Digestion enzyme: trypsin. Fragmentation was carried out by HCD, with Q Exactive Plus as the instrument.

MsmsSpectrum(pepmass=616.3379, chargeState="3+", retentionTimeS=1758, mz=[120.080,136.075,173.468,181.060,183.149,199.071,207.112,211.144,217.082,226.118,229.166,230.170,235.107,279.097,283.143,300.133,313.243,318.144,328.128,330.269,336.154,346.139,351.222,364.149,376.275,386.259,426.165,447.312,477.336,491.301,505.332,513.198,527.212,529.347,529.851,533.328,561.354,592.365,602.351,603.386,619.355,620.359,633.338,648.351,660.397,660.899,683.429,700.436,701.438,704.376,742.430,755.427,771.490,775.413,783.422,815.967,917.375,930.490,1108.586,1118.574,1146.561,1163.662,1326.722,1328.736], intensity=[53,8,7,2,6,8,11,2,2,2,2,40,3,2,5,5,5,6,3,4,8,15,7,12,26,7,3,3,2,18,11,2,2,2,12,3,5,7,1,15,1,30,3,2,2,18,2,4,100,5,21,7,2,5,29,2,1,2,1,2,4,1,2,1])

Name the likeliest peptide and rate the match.
1. [Acetyl]-SSFYDFK[TMT6plex]PLDK[TMT6plex] [0.99]

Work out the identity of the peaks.
120.080 [Imm-F], 136.075 [Imm-Y], 183.149 [int. PL-CO], 199.071 [b2-H2O], 207.112 [int. SF-CO], 211.144 [int. PL], 217.082 [b2], 230.170 [tag ion], 235.107 [int. SF], 279.097 [int. YD], 336.154 [a3], 346.139 [b3-H2O], 351.222 [y4^2], 364.149 [b3], 376.275 [y1], 426.165 [int. FYD], 477.336 [int. FK[TMT6plex]-CO], 491.301 [y2], 505.332 [int. FK[TMT6plex]], 513.198 [int. SFYD], 527.212 [b4], 529.851 [y5^2], 603.386 [y6^2], 620.359 [int. DFK[TMT6plex]], 660.899 [y7^2], 683.429 [y4-H2O], 701.438 [y4], 742.430 [y8^2], 783.422 [int. YDFK[TMT6plex]], 815.967 [y9^2], 1118.574 [a7], 1146.561 [b7]

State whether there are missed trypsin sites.
It has none.